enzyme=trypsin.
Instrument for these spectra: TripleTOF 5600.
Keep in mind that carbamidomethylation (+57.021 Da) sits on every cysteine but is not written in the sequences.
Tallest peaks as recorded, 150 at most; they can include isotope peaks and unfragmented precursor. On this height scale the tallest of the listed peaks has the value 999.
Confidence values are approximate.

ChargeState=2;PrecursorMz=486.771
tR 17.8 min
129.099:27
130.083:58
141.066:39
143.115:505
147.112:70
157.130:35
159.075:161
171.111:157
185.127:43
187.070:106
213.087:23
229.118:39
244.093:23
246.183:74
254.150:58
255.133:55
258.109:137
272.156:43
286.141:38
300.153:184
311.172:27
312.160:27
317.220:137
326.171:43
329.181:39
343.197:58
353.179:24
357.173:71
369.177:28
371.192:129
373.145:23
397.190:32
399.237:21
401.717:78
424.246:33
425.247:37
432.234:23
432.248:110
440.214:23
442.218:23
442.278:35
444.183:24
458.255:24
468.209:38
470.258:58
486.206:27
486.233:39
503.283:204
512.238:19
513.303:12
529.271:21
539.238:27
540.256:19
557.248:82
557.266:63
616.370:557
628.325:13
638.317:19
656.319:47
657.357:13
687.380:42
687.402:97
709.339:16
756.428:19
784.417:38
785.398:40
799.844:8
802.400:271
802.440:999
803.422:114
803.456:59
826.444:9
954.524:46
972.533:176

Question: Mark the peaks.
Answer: 129.099 y1-18, 130.083 y1-17, 143.115 a2, 147.112 y1, 157.130 internal AL-28, 159.075 internal N(deam)A-28, 171.111 b2, 185.127 internal AL, 187.070 internal N(deam)A, 229.118 internal LN(deam), 246.183 y2, 258.109 internal ADA, 286.141 b3, 300.153 internal LN(deam)A, 317.220 y3, 329.181 a4, 357.173 b4, 371.192 internal N(deam)ALA, 401.717 y8^2+, 432.248 y4, 458.255 y9^2+, 470.258 b5, 503.283 y5, 616.370 y6, 628.325 a7, 638.317 b7-18, 656.319 b7, 687.402 y7, 709.339 b8-18, 784.417 y8-18, 785.398 y8-17, 802.440 y8, 803.456 y8 isotope, 826.444 b9, 972.533 parent

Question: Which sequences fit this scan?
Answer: GLN(deam)ALADAVK, 99%

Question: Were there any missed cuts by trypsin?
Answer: No, none.

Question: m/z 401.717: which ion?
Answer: m/z 401.717 is due to y8^2+, that is, the last 8 residues (NALADAVK), charge 2+.

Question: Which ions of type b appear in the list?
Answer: b2, b3, b4, b5, b7 and b9.

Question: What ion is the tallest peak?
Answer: Assignment for m/z 802.440: y8, i.e. the last 8 residues (NALADAVK), charge 1+.